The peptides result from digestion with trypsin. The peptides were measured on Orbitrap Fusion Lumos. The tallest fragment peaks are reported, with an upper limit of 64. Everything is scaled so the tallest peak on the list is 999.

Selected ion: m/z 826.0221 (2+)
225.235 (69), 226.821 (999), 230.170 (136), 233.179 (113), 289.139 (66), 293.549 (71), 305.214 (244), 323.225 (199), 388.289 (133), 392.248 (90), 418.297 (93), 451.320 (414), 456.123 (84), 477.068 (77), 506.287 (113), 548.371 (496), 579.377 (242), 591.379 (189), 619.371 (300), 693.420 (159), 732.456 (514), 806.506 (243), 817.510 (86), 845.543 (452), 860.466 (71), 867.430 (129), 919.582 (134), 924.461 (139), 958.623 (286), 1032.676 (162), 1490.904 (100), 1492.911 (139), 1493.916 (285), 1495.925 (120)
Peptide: [+304.2071]-SNILIINGAK[+304.2071] - very high, 99%
Chemical formula: C62[13C]14H133N15[15N]4O20
Precursor error: -1.7 ppm
Bonds covered: 8 of 9
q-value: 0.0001
Observed mass: 1650.030 Da
Order not fixed by the main ion series: G8-A9
Annotated peaks: 305.214 = intact tag, 392.248 = b1, 451.320 = y1, 506.287 = b2, 579.377 = y3, 591.379 = a3, 619.371 = b3, 693.420 = y4, 732.456 = b4, 806.506 = y5, 817.510 = precursor-NH3^2+, 845.543 = b5, 919.582 = y6, 958.623 = b6, 1032.676 = y7